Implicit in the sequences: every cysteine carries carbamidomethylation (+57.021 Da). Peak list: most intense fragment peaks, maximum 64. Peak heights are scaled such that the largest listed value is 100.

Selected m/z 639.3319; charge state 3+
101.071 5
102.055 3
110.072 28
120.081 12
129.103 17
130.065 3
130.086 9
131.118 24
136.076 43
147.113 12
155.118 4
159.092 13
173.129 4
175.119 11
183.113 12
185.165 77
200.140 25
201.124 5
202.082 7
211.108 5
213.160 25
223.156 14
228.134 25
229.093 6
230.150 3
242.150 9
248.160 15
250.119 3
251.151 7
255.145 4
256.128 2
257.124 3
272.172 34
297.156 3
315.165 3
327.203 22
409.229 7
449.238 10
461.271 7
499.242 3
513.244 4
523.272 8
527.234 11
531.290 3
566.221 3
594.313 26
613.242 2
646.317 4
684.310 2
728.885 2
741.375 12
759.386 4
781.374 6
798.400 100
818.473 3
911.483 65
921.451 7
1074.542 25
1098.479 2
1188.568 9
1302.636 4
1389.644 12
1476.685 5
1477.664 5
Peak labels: y1 +R 175.119, y2 +P 272.172, y3 +H 409.229, y4 +N 523.272, y5 +A 594.313, y6 +F 741.375, y7 +G 798.400, y8 +L 911.483, y9 +Y 1074.542, y10 +N 1188.568, y11 +N 1302.636, y12 +S 1389.644, y13 +S 1476.685, b2 +VI 213.160, b3 +N 327.203, y2-NH3 255.145, y7-NH3 781.374, a2 185.165, int. LS-CO 173.129, int. LS-H2O 183.113, int. IN-CO 200.140, int. LS 201.124, int. SN 202.082, int. IN 228.134, int. NN 229.093, int. NLS-H2O 297.156, int. NLS 315.165, imm(H) 110.072, imm(F) 120.081, imm(Y) 136.076
Sequences that fit: {"VINLSSNNYLGFANHPR": 0.99}
PTMs: none
Molecular formula: C85H130N26O25
Theoretical neutral mass: 1914.9700 Da
Error: +2.0 ppm
Neutral mass: 1914.974 Da
Residues whose order the peaks leave open: V1-I2

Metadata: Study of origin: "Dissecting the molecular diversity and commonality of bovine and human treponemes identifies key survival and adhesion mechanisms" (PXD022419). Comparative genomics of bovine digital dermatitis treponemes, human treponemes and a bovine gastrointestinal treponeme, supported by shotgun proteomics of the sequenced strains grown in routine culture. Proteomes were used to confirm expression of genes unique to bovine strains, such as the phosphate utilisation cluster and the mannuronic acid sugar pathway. Recorded for this sample: organism: Treponema pedis; material: cell pellet. The peptides come from proteins digested with trypsin. MS/MS acquired on Q Exactive.